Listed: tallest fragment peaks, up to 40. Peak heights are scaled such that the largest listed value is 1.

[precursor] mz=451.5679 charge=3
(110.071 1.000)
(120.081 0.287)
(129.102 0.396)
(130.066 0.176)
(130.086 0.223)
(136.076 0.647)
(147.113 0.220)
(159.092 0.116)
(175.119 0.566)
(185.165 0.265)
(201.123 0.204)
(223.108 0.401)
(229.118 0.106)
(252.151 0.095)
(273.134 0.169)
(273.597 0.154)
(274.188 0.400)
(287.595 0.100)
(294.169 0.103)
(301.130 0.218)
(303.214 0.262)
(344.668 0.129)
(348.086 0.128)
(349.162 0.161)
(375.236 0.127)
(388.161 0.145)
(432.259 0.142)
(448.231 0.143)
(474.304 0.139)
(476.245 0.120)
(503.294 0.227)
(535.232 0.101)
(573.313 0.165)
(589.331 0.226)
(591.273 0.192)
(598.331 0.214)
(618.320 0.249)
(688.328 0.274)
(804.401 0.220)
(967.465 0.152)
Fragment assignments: 175.119 [y1]; 274.188 [y2]; 375.236 [y3]; 474.304 [y4]; 589.331 [y5]; 349.162 [b4]; 448.231 [b5]; 110.071 [Imm-H]
Candidates:
* HGPGVSTQDVTVR, probability 0.99
PTMs: none
Molecular formula: C56H93N19O20
Monoisotopic mass: 1351.6844 Da
Precursor error: -1.9 ppm
Matched intensity: 30%
Protein: Neogenin (NEO1, A0A5F9CZL9)
Position in protein: 624-636
Observed mass: 1351.682 Da
Stretches of unproven order: H1-G4, S6-Q8
Likely also present: SYHYWDAEKR (3+), giving 303.214 [y2]; 388.161 [b3]; 432.259 [y3]; 503.294 [y4]; 618.320 [y5]; 804.401 [y6]; 967.465 [y7]

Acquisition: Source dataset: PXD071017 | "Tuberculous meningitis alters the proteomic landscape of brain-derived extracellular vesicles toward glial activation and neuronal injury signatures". Taxonomy: Oryctolagus cuniculus. Conditions of this sample: material: brain-derived extracellular vesicles. Protein digestion was performed with trypsin. The data come from Orbitrap Exploris 240.